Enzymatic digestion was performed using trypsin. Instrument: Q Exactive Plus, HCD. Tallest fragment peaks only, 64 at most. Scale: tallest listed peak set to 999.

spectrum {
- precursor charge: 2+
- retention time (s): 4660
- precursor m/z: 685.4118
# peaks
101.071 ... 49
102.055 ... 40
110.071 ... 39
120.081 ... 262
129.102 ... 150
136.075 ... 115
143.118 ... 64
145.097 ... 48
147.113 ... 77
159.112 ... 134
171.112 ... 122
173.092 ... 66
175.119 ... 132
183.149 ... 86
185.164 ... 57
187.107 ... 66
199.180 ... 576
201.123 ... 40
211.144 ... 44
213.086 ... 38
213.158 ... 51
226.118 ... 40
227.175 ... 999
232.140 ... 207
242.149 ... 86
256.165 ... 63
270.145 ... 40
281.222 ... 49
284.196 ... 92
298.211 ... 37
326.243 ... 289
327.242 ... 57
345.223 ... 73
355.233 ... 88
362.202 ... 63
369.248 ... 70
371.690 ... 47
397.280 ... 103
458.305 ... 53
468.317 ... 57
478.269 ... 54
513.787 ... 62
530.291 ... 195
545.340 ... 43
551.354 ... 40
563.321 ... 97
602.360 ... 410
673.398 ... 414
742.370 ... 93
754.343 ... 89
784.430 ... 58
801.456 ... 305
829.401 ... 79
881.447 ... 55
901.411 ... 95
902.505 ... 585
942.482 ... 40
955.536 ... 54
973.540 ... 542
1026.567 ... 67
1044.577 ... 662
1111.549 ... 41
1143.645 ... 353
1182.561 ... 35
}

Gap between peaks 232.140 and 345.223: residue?
The difference is 113.083, which corresponds to leucine or isoleucine (L/I), residue mass 113.084.

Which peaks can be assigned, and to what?
m/z 175.12: y1 +R
m/z 232.14: y2 +G
m/z 345.22: y3 +I
m/z 458.31: y4 +L
m/z 545.34: y5 +S
m/z 602.36: y6 +G
m/z 673.40: y7 +A
m/z 801.46: y8 +Q
m/z 902.51: y9 +T
m/z 973.54: y10 +A
m/z 1044.58: y11 +A
m/z 1143.65: y12 +V
m/z 227.18: b2 +LL
m/z 326.24: b3 +V
m/z 397.28: b4 +A
m/z 468.32: b5 +A
m/z 784.43: y8-NH3
m/z 955.54: y10-H2O
m/z 478.27: y10-H2O++
m/z 1026.57: y11-H2O
m/z 513.79: y11-H2O++
m/z 563.32: y12-H2O++
m/z 551.35: b6-H2O
m/z 199.18: a2
m/z 143.12: VA-CO internal
m/z 145.10: AT-CO internal
m/z 171.11: VA internal
m/z 173.09: AT internal
m/z 185.16: LV-CO internal
m/z 201.12: SL internal
m/z 213.16: LV internal
m/z 242.15: VAA internal
m/z 284.20: LVA internal
m/z 355.23: LVAA internal
m/z 101.07: imm(Q)

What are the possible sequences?
LLVAATQAGSLIGR [99%]

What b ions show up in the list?
b2, b3, b4 and b5.

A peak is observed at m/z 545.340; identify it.
The m/z 545.340 peak is y5, meaning the last 5 residues (SLIGR), charge 1+.

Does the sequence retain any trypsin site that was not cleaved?
None.